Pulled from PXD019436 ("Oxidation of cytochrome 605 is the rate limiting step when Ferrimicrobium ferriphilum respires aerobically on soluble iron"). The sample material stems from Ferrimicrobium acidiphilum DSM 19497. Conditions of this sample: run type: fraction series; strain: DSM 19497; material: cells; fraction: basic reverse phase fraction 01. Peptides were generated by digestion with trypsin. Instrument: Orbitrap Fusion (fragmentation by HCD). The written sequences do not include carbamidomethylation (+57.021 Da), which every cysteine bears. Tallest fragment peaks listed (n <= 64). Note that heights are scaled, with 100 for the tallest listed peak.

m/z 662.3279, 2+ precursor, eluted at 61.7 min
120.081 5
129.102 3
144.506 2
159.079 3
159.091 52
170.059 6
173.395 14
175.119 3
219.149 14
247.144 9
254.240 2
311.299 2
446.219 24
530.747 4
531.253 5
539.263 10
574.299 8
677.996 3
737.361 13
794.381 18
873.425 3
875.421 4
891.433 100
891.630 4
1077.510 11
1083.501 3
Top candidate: FVWPGYGENVR, very high, 99%
Calculated mass: 1322.6408 Da; Mass error: +0.4 ppm; Backbone bonds with an ion: 6 of 10; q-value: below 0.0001
Annotation:
- 120.081: imm. F
- 159.091: imm. W
- 175.119: y1+
- 219.149: a2+
- 247.144: b2+
- 446.219: y8++
- 530.747: y9-NH3++
- 531.253: y9-NH3++ 13C
- 539.263: y9++
- 574.299: y5+
- 737.361: y6+
- 794.381: y7+
- 873.425: y8-H2O+
- 891.433: y8+
- 1077.510: y9+